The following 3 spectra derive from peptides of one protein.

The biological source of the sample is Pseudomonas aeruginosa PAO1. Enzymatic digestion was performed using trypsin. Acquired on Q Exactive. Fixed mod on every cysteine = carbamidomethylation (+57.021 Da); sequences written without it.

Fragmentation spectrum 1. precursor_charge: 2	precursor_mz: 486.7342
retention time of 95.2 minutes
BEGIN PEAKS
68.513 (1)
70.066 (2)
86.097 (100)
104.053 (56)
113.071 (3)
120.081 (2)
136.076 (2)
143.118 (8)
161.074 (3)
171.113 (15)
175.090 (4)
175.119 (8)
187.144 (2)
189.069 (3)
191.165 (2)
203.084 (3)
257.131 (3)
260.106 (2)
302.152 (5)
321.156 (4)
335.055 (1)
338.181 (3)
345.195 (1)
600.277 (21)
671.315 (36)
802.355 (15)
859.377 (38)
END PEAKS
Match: LGMADFYR (99%)
Peak assignments:
BEGIN PEAKS
68.513 (1) <?>
70.066 (2) <?>
86.097 (100) <imm L/I>
104.053 (56) <imm M>
113.071 (3) <?>
120.081 (2) <imm F>
136.076 (2) <imm Y>
143.118 (8) <a2+>
161.074 (3) <int. GM-CO>
171.113 (15) <b2+>
175.090 (4) <int. MA-CO>
175.119 (8) <y1+>
187.144 (2) <?>
189.069 (3) <int. GM>
191.165 (2) <?>
203.084 (3) <int. MA>
257.131 (3) <?>
260.106 (2) <int. GMA>
302.152 (5) <b3+>
321.156 (4) <y2-NH3+>
335.055 (1) <?>
338.181 (3) <y2+>
345.195 (1) <?>
600.277 (21) <y4+>
671.315 (36) <y5+>
802.355 (15) <y6+>
859.377 (38) <y7+>
END PEAKS

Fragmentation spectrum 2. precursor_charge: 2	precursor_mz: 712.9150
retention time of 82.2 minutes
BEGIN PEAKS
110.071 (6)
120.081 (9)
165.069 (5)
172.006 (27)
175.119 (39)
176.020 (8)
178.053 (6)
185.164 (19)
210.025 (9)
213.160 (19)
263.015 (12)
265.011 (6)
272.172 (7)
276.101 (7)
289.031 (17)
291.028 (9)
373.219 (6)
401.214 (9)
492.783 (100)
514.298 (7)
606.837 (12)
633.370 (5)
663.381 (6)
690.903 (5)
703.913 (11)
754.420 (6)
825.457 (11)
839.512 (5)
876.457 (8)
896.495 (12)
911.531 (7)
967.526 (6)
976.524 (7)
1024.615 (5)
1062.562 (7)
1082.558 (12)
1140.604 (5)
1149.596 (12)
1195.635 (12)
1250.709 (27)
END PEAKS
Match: VLLDAAATRLPER (99%)
Peak assignments:
BEGIN PEAKS
110.071 (6) <?>
120.081 (9) <?>
165.069 (5) <?>
172.006 (27) <?>
175.119 (39) <y1+>
176.020 (8) <?>
178.053 (6) <?>
185.164 (19) <a2+>
210.025 (9) <?>
213.160 (19) <b2+>
263.015 (12) <?>
265.011 (6) <?>
272.172 (7) <?>
276.101 (7) <?>
289.031 (17) <?>
291.028 (9) <?>
373.219 (6) <?>
401.214 (9) <y3+>
492.783 (100) <y9++>
514.298 (7) <y4+>
606.837 (12) <y11++>
633.370 (5) <?>
663.381 (6) <y12++>
690.903 (5) <?>
703.913 (11) <precursor-H2O++>
754.420 (6) <y6-NH3+>
825.457 (11) <y7-NH3+>
839.512 (5) <?>
876.457 (8) <?>
896.495 (12) <y8-NH3+>
911.531 (7) <b9+>
967.526 (6) <y9-NH3+>
976.524 (7) <?>
1024.615 (5) <b10+>
1062.562 (7) <?>
1082.558 (12) <y10-NH3+>
1140.604 (5) <?>
1149.596 (12) <?>
1195.635 (12) <y11-NH3+>
1250.709 (27) <b12+>
END PEAKS

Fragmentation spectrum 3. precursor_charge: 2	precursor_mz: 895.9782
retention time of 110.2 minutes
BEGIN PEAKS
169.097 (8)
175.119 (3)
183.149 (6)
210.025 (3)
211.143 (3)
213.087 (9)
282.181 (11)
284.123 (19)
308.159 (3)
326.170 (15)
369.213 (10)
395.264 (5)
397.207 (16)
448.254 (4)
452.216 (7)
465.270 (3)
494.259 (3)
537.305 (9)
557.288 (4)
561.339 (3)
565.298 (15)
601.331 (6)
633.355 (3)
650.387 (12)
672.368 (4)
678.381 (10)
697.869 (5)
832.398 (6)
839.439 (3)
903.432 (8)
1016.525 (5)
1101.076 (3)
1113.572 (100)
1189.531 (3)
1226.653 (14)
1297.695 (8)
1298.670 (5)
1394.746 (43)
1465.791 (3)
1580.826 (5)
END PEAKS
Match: LPDAPALPLACAPESIR (99%)
Peak assignments:
BEGIN PEAKS
169.097 (8) <int. AP>
175.119 (3) <y1+>
183.149 (6) <a2+>
210.025 (3) <?>
211.143 (3) <b2+>
213.087 (9) <int. PD>
282.181 (11) <int. PAL>
284.123 (19) <int. PDA>
308.159 (3) <b3-H2O+>
326.170 (15) <b3+>
369.213 (10) <a4+>
395.264 (5) <int. ALPL>
397.207 (16) <b4+>
448.254 (4) <?>
452.216 (7) <y8++>
465.270 (3) <?>
494.259 (3) <b5+>
537.305 (9) <a6+>
557.288 (4) <y10++>
561.339 (3) <?>
565.298 (15) <b6+>
601.331 (6) <y5+>
633.355 (3) <?>
650.387 (12) <a7+>
672.368 (4) <y6+>
678.381 (10) <b7+>
697.869 (5) <y13++>
832.398 (6) <y7+>
839.439 (3) <y16++>
903.432 (8) <y8+>
1016.525 (5) <y9+>
1101.076 (3) <?>
1113.572 (100) <y10+>
1189.531 (3) <?>
1226.653 (14) <y11+>
1297.695 (8) <y12+>
1298.670 (5) <?>
1394.746 (43) <y13+>
1465.791 (3) <y14+>
1580.826 (5) <y15+>
END PEAKS

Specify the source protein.
Pyochelin synthetase PchE (pchE, G3XCV2).

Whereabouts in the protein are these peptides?
LPDAPALPLACAPESIR (298-314), VLLDAAATRLPER (1163-1175), LGMADFYR (1403-1410).

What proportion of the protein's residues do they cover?
38 of the 1438 residues, or 3%.